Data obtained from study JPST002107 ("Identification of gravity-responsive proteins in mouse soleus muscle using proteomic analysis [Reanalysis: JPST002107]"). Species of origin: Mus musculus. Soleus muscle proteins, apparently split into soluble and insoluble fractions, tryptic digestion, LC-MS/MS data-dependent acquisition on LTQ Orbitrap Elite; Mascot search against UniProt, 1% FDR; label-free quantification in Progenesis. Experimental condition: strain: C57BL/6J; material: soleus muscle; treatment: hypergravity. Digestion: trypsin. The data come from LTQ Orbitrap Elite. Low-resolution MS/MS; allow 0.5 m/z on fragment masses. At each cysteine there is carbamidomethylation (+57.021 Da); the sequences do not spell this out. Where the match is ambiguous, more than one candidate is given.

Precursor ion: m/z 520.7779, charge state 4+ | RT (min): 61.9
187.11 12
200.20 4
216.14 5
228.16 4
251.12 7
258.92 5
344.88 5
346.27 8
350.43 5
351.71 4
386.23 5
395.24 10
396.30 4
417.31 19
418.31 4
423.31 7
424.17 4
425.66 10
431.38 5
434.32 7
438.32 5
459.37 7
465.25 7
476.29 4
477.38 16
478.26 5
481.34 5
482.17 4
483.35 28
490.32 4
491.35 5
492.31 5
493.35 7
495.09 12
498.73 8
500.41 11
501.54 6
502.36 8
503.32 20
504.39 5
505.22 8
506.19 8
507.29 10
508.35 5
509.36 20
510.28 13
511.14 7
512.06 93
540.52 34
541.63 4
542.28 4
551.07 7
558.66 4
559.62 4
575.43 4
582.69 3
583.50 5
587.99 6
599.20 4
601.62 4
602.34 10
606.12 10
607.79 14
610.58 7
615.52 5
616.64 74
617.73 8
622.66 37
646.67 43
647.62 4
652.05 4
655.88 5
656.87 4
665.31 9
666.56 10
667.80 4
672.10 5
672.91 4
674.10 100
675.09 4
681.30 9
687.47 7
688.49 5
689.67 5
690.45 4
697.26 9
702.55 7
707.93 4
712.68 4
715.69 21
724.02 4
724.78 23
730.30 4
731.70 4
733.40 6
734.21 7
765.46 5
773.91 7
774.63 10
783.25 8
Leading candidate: SKTSFHTPVDMFSVVAAKK
Chance of being right: 99%
Elemental formula: C94H150N24O27S
Calculated mass: 2079.0823 Da
Precursor error: +0.1 ppm
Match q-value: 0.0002
Protein match: Nebulin (Neb, A0A571BF58)
Location: 1860-1878
Marked peaks:
b2: 216.14
y3: 346.27
b7^2: 395.24
y4: 417.31
y4 isotope: 418.31
y6: 615.52
b11^2: 616.64
y17^3: 622.66
y12^2: 646.67
y18^3: 665.31
y13^2: 697.26
b14^2: 783.25